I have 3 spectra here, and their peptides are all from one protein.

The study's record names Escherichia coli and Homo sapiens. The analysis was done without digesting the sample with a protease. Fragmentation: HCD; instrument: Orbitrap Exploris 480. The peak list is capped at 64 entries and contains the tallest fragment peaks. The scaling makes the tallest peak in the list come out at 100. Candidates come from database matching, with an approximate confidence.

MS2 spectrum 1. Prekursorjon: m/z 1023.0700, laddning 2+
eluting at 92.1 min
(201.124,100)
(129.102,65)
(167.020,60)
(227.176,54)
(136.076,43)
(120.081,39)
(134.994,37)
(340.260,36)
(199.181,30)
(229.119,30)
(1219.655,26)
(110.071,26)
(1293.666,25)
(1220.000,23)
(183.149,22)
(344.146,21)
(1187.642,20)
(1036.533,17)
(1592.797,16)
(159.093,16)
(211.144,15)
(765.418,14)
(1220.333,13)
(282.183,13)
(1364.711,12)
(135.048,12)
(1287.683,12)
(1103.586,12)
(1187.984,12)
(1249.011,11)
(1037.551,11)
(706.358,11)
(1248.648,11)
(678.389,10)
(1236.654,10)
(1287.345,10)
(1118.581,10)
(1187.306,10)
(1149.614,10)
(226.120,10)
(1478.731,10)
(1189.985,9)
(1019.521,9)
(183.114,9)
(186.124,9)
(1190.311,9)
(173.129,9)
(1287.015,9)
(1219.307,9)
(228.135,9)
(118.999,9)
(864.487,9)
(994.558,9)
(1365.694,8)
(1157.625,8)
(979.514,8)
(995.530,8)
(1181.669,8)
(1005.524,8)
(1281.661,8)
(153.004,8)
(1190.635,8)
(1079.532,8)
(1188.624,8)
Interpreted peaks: y6 = 678.389 | y7 = 765.418 | y8 = 864.487 | y9 = 979.514 | y10 = 1036.533 | y11 = 1149.614 | y12 = 1236.654 | y13 = 1293.666 | y14 = 1364.711 | y16 = 1592.797 | b2 = 227.176 | b3 = 340.260 | b12 = 1181.669 | y2-H2O = 229.119 | y10-NH3 = 1019.521 | a2 = 199.181 | immonium F = 120.081
Interpretation: LLLINNAGSLGDVSKGFVDL
Estimated probability: 99%

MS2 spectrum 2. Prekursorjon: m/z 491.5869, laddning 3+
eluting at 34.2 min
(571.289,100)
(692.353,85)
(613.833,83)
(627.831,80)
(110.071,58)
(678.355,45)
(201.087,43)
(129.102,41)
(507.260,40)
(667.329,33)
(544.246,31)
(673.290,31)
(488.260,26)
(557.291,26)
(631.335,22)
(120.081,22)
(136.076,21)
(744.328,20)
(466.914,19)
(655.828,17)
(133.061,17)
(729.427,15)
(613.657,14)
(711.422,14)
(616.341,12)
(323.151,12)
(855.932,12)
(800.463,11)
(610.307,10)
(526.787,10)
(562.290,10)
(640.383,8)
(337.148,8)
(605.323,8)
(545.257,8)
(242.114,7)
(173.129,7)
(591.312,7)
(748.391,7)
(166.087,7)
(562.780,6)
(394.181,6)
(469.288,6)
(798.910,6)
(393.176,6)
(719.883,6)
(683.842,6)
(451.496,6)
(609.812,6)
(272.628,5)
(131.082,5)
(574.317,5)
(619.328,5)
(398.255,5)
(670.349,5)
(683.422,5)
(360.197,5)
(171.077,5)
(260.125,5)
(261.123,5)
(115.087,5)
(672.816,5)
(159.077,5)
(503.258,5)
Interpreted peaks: y5 = 616.341 | y6 = 729.427 | y7 = 800.463 | b2 = 159.077 | b5 = 544.246 | b5++ = 272.628 | b6 = 673.290 | b6++ = 337.148 | b7 = 744.328 | b9++ = 507.260 | b10++ = 571.289 | b11++ = 627.831 | b12++ = 692.353 | y2-H2O = 201.087 | y6-H2O = 711.422 | b10-NH3++ = 562.780 | b12-NH3++ = 683.842 | a2 = 131.082 | ALRQ internal = 469.288
Interpretation: SARNDEALRQLEA
Estimated probability: 99%

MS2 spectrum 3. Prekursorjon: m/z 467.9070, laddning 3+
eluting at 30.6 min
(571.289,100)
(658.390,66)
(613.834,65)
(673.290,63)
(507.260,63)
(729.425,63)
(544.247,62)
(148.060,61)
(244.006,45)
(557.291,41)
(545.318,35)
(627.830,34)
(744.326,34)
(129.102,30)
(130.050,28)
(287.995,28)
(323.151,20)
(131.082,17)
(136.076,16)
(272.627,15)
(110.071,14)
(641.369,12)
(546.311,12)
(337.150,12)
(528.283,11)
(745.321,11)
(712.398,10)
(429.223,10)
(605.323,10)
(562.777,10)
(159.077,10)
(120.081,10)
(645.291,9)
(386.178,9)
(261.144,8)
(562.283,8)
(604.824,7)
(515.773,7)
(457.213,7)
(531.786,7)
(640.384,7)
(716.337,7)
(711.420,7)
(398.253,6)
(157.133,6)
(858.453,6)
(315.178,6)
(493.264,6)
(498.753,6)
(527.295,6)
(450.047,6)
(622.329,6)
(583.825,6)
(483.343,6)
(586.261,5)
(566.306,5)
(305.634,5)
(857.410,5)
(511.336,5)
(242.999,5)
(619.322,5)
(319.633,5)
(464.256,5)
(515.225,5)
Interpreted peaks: y1 = 148.060 | y2 = 261.144 | y5 = 658.390 | y6 = 729.425 | y10++ = 622.329 | b2 = 159.077 | b3 = 315.178 | b4 = 429.223 | b5 = 544.247 | b5++ = 272.627 | b6 = 673.290 | b6++ = 337.150 | b7 = 744.326 | b8 = 857.410 | b9++ = 507.260 | b10++ = 571.289 | b11++ = 627.830 | y1-H2O = 130.050 | y4-H2O = 527.295 | y4-NH3 = 528.283 | y5-H2O = 640.384 | y6-H2O = 711.420 | y6-NH3 = 712.398 | b10-H2O++ = 562.283 | b10-NH3++ = 562.777 | b11-NH3++ = 619.322 | a2 = 131.082 | a6 = 645.291 | a7 = 716.337 | RND internal = 386.178 | LRQ internal = 398.253 | ARND internal = 457.213 | LRQL internal = 511.336
Interpretation: SARNDEALRQLE
Estimated probability: 99%

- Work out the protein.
  Sepiapterin reductase (SPR, P35270, Homo sapiens).

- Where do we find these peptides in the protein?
  SARNDEALRQLE (40-51), SARNDEALRQLEA (40-52), LLLINNAGSLGDVSKGFVDL (95-114).

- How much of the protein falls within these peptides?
  33 of 261 residues (13%).